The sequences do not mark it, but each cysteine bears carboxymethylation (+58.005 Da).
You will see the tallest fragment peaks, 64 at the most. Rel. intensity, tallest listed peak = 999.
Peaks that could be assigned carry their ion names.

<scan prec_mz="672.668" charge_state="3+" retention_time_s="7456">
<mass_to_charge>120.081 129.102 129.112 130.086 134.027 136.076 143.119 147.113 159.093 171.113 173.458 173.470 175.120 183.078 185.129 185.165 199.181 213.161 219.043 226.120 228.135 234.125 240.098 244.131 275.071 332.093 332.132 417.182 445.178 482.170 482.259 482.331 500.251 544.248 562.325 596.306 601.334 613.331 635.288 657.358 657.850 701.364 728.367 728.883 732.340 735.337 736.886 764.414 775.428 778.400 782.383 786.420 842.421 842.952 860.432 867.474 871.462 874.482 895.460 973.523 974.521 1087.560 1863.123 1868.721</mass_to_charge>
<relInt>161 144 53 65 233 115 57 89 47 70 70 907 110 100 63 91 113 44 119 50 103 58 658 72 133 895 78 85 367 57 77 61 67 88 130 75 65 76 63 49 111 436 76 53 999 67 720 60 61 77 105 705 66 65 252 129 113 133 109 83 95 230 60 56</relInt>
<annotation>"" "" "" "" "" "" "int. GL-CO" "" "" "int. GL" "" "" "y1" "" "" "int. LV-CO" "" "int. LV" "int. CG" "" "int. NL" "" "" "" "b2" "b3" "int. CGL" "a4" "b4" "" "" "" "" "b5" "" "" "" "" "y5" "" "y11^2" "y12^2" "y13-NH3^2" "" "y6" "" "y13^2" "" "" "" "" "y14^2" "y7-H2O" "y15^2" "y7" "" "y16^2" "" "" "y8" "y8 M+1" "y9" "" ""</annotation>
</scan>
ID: [Acetyl]-ACGLVASNLNLKPGECLR - 0.99
Molecular formula: C84H142N24O29S2
Intensity explained: 58%
Backbone bonds with an ion: 12 of 17
Protein's organism: Homo sapiens
Order taken from the database: A1-C2, N8-L9, G14-L17

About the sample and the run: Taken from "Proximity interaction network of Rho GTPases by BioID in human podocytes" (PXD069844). The sample is from Homo sapiens. Sample conditions: material: immortalized podocytes, streptavidin pulldown; treatment: BioID bait Cdc42; genotype: wild type. Proteins were proteolysed with trypsin. MS used: Orbitrap Fusion.